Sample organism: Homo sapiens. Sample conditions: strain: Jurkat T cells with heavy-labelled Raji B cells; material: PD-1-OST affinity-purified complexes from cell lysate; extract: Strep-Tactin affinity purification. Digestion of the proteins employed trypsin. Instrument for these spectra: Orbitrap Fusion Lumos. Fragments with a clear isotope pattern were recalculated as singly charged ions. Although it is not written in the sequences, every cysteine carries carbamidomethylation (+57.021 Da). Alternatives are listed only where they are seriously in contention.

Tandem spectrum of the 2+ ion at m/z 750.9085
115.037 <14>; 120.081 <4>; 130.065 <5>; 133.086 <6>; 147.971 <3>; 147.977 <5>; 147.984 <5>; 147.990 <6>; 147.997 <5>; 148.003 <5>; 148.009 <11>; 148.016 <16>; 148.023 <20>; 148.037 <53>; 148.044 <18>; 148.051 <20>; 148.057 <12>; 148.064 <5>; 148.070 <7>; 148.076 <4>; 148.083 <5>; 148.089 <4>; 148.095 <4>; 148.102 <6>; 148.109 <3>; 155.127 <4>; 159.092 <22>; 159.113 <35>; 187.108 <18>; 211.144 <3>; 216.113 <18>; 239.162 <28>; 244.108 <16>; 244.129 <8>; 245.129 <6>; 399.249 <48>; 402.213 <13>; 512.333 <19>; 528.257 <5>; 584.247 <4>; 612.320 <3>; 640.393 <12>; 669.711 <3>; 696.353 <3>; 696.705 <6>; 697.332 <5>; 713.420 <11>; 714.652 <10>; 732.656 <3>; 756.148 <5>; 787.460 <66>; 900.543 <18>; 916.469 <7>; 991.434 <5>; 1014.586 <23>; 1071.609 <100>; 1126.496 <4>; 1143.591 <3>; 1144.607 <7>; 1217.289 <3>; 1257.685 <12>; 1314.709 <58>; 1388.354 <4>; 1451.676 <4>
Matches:
  SVGWGNIFQLPFK(+8.01) (firm, 99%)
Elemental formula: C67[13C]6H105N15[15N]2O17 | Precursor error: +0.5 ppm | Intensity explained: 58% | From protein: Protein unc-93 homolog B1 (UNC93B1, Q9H1C4) | Protein positions: 321-333 | Organism: Homo sapiens | Measured neutral mass: 1499.802 Da
Fragment ions: y9+ 1071.609, y6+ 787.460, y11+ 1314.709, y3+ 399.249, a2+ 159.113, y8+ 1014.586, Imm-W 159.092, y4+ 512.333, GW-CO internal 216.113, y7+ 900.543, b2+ 187.108, GW internal 244.108, y5+ 640.393, y10+ 1257.685, b3+ 244.129, PF internal 245.129, b7-NH3+ 697.332, y1+ 155.127, b6-NH3+ 584.247, Imm-F 120.081, LP internal 211.144, b7-H2O+ 696.353